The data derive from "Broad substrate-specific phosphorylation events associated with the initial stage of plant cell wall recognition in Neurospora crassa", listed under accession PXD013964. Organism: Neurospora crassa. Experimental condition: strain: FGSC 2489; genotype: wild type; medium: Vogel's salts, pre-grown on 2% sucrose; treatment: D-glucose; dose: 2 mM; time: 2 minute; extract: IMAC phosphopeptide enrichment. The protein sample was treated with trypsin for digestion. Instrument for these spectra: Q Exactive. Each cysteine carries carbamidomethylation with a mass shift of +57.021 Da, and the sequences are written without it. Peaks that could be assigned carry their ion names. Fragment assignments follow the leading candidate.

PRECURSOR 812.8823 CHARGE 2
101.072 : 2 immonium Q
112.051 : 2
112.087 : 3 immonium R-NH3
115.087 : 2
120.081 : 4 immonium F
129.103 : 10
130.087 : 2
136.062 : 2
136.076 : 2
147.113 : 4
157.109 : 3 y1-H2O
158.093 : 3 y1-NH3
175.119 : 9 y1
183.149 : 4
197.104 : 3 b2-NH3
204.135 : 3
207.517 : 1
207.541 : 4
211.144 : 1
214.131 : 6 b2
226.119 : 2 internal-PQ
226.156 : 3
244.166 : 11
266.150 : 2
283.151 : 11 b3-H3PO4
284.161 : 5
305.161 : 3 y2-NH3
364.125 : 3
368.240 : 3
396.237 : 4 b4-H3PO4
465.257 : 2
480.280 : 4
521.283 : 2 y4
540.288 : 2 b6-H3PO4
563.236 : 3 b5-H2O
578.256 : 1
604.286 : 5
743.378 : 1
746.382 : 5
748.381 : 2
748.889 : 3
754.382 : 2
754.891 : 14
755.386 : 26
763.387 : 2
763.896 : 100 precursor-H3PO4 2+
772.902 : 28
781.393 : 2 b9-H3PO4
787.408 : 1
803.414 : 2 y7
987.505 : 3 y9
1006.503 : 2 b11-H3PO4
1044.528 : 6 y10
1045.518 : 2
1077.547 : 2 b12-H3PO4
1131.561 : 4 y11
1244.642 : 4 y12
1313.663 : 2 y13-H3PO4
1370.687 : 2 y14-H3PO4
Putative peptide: RGS[+79.9663]ISGPSGPQAQFR
Reliability: 0.99
Protein: Spindle assembly checkpoint component MAD1 (NCU04428, Q7RZ46) | Residues: 18-32 | Taxon: Neurospora crassa | Observed mass: 1623.750 Da | Residues whose order the peaks leave open: R1-G2, P7-S8, G9-Q11, A12-F14